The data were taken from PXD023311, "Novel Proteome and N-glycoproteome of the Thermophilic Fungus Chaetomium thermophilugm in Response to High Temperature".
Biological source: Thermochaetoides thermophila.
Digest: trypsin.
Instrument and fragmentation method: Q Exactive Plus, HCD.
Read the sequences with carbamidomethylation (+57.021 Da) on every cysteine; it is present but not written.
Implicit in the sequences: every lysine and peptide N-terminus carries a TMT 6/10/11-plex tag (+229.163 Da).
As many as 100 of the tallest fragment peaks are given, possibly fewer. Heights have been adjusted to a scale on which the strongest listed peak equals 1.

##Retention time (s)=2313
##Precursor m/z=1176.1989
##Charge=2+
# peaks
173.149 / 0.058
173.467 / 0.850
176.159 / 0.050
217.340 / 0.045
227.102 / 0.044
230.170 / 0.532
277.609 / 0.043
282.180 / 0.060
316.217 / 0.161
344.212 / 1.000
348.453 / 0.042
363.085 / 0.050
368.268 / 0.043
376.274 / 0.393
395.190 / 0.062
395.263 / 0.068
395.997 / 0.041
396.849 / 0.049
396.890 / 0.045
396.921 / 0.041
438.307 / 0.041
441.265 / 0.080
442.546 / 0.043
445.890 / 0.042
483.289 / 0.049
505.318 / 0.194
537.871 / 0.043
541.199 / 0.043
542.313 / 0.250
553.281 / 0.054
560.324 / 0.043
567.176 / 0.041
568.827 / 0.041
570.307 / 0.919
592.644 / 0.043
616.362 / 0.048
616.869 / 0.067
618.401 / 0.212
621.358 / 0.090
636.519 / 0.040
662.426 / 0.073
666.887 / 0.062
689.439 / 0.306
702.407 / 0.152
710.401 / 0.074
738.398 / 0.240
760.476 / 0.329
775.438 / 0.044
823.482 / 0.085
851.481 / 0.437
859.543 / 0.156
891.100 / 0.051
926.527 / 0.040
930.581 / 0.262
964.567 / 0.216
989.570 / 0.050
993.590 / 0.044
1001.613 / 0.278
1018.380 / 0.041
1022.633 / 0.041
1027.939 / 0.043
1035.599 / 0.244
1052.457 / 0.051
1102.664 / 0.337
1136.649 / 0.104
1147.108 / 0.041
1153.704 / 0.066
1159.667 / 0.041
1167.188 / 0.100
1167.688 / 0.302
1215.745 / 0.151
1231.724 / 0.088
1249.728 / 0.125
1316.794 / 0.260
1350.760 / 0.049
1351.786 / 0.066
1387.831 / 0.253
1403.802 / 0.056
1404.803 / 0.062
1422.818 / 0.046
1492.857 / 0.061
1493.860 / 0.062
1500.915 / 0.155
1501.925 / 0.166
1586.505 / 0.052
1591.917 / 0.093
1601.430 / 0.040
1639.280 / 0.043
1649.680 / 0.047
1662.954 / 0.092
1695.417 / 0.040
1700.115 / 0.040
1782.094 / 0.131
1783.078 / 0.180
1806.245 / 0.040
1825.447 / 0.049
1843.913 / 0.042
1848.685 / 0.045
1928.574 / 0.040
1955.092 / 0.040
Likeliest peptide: NPEPALLATLTAAVAALEK, 0.99
Chemical formula: C101[13C]8H185N23[15N]2O31
Precursor mass error: -1.9 ppm
Bond coverage: 17 of 18
Observed mass: 2350.383 Da
Residues the ladder does not order: P4-A5
Identified fragments: internal PE at 227.102 | cleaved tag at 230.170 | internal PAL at 282.180 | a1 at 316.217 | b1 at 344.212 | y1 at 376.274 | internal PEPA at 395.190 | internal PALL at 395.263 | b2 at 441.265 | y2 at 505.318 | a3 at 542.313 | b3-NH3 at 553.281 | b3 at 570.307 | y3 at 618.401 | internal PEPALL at 621.358 | y4 at 689.439 | a5 at 710.401 | b5 at 738.398 | y5 at 760.476 | a6 at 823.482 | b6 at 851.481 | y6 at 859.543 | y7 at 930.581 | b7 at 964.567 | y8 at 1001.613 | b8 at 1035.599 | y9 at 1102.664 | b9 at 1136.649 | parent-H2O++ at 1167.188 | parent-NH3++ at 1167.688 | y10 at 1215.745 | b10-H2O at 1231.724 | b10 at 1249.728 | y11 at 1316.794 | y12 at 1387.831 | b12-H2O at 1403.802 | b12-NH3 at 1404.803 | b13 at 1492.857 | b13 13C at 1493.860 | y13 at 1500.915 | y13 13C at 1501.925 | b14 at 1591.917 | b15 at 1662.954 | y16 at 1782.094